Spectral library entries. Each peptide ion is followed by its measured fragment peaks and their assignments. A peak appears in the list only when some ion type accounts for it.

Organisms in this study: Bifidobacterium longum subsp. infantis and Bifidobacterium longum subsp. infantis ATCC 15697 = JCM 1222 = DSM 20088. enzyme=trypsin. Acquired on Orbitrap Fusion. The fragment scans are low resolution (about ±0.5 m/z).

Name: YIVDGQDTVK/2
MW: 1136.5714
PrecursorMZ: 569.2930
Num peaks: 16
249.2 33 a2+
277.2 25 b2+
376.2 6 b3+
431.3 3 y8++
462.3 2 y4+
491.3 5 b4+
492.2 1 b4+ isotope
560.3 3 p-H2O++
647.4 11 y6+
762.4 31 y7+
763.4 11 y7+ isotope
791.4 1 b7+
843.5 1 y8-H2O+
861.5 100 y8+
862.5 41 y8+ isotope
991.5 2 b9+
Confidence: 99%

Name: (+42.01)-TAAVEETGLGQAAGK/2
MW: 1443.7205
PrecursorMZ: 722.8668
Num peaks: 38
275.2 15 y3+
286.1 12 b3+
346.2 28 y4+
385.3 24 b4+
386.3 5 b4+ isotope
474.3 22 y5+
475.2 5 y5+ isotope
514.3 17 b5+
531.4 76 y6+
532.3 15 y6+ isotope
643.3 19 b6+
644.4 76 y7+
651.4 6 y14++
701.4 56 y8+
713.9 37 p-H2O++
744.3 33 b7+
745.4 10 b7+ isotope
783.4 30 b8-H2O+
801.4 14 b8+
802.5 30 y9+
803.5 10 y9+ isotope
913.6 6 y10-H2O+
914.5 88 b9+
931.5 21 y10+
932.5 9 y10+ isotope
971.5 31 b10+
972.5 13 b10+ isotope
1043.5 5 y11-NH3+
1060.6 33 y11+
1061.6 19 y11+ isotope
1099.5 13 b11+
1100.6 4 b11+ isotope
1159.7 5 y12+
1170.7 36 b12+
1171.6 17 b12+ isotope
1241.6 100 b13+
1298.6 7 b14+
1299.7 4 b14+ isotope
Confidence: 99%